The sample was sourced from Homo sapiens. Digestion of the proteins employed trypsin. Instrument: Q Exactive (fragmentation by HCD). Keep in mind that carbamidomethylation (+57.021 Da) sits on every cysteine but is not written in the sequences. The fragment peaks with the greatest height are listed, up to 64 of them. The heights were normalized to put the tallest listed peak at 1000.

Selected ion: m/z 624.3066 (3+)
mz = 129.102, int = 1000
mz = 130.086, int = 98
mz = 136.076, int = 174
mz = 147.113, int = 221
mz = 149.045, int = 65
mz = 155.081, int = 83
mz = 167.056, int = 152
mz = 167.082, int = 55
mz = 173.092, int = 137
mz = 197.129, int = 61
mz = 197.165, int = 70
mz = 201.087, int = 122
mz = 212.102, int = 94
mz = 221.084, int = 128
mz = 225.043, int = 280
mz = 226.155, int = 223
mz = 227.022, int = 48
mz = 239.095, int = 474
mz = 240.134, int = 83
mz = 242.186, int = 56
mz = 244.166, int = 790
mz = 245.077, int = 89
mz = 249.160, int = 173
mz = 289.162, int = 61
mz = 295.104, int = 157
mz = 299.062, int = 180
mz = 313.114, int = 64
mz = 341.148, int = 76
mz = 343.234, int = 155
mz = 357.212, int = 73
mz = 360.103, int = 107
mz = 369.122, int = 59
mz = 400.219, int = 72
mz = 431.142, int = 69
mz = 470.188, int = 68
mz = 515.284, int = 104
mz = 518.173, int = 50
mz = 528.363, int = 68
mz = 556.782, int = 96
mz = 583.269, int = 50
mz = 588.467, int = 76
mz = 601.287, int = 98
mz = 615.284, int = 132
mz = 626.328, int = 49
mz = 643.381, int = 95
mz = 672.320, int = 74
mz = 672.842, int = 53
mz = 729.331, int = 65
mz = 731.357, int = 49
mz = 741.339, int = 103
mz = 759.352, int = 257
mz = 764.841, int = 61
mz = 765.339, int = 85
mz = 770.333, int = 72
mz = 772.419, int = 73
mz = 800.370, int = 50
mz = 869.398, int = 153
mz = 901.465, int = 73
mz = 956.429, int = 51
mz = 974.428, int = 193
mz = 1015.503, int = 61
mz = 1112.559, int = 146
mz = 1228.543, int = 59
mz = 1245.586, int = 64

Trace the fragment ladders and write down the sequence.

The precursor appears at m/z 624.3066 with charge 3+; its neutral mass is 1869.898 Da.

Reading the y ions from the C-terminus, with water plus a proton (19.018) as the start:
y1 147.113: +128.095 = K
y2 244.166: +97.053 = P
y3 343.234: +99.068 = V
y5 515.284: +172.050 = a gap consistent with D + G
y6 643.381: +128.097 = K
y7 772.419: +129.038 = E
y8 901.465: +129.046 = E
y9 1015.503: +114.038 = N
y10 1112.559: +97.056 = P
From the end of the y ladder to the whole peptide (MH+): 758.35 = residues not identified by this step

b-ion series, N-terminus onward, starting at 1.007 (a proton):
b2 242.186: +241.179 = a gap consistent with K + L/I
b3 357.212: +115.026 = D
b5 601.287: +244.075 = a gap consistent with D + E, or M(+15.99) + P
b6 672.320: +71.033 = A
b7 759.352: +87.032 = S
b ion 1228.543: +469.191 = residues not identified by this step

From these steps alone: [241.179 Da]D[244.075 Da]ASPNEEK[172.050 Da]VPK.

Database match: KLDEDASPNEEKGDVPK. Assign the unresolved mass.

241.179 Da is KL, whose residues add up to 241.179.
244.075 Da is ED, whose residues add up to 244.070.
172.050 Da is GD, whose residues add up to 172.048.
Its calculated mass is 1869.896 Da, and the precursor gives 1869.898.

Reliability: confident
Fragment assignments:
129.102 y1-H2O
130.086 y1-NH3
147.113 y1
226.155 y2-H2O
242.186 b2
244.166 y2
341.148 internal PNE
343.234 y3
357.212 b3
360.103 internal DED
400.219 internal KGDV
431.142 internal DEDA
470.188 internal PNEE
515.284 y5
556.782 y10^2
583.269 b5-H2O
601.287 b5
643.381 y6
672.320 b6
731.357 a7
741.339 b7-H2O
759.352 b7
764.841 b14^2
765.339 b14^2 isotope
772.419 y7
901.465 y8
1015.503 y9
1112.559 y10
1228.543 b11